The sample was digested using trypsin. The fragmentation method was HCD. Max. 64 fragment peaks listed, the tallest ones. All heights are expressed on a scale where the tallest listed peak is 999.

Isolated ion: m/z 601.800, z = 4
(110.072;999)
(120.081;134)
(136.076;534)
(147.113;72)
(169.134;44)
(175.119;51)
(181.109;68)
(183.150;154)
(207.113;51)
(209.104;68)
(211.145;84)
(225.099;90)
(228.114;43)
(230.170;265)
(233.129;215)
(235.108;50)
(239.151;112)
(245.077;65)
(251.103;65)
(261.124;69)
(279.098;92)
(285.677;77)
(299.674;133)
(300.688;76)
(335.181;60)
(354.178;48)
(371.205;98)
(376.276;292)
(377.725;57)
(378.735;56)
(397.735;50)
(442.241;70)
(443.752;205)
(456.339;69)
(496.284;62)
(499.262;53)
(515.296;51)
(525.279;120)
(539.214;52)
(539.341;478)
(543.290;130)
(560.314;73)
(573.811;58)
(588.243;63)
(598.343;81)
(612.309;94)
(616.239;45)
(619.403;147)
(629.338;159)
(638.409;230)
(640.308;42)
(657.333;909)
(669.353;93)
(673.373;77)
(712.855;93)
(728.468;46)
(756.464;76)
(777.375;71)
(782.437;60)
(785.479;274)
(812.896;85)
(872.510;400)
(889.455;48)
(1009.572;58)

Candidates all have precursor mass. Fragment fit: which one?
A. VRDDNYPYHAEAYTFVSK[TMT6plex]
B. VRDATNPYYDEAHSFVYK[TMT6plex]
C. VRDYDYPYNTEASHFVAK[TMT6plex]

B

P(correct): 99%
Annotated peaks:
| m/z | ion |
|---|---|
| 110.072 | H immonium |
| 120.081 | b2-NH3++ |
| 136.076 | Y immonium |
| 181.109 | int(AH-CO) |
| 207.113 | int(SF-CO) |
| 209.104 | int(AH) |
| 225.099 | int(HS) |
| 230.170 | intact tag |
| 233.129 | int(PY-CO) |
| 235.108 | int(SF) |
| 239.151 | b2-NH3 |
| 245.077 | int(DE) |
| 251.103 | int(YD-CO) |
| 261.124 | int(PY) |
| 279.098 | int(YD) |
| 354.178 | b3-NH3 |
| 371.205 | b3 |
| 376.276 | y1 |
| 442.241 | b4 |
| 496.284 | y6-H2O++ |
| 515.296 | a5 |
| 525.279 | b5-H2O |
| 539.214 | int(PYYD) |
| 539.341 | y2 |
| 543.290 | b5 |
| 629.338 | a6 |
| 638.409 | y3 |
| 640.308 | b6-NH3 |
| 657.333 | b6 |
| 785.479 | y4 |
| 872.510 | y5 |
| 1009.572 | y6 |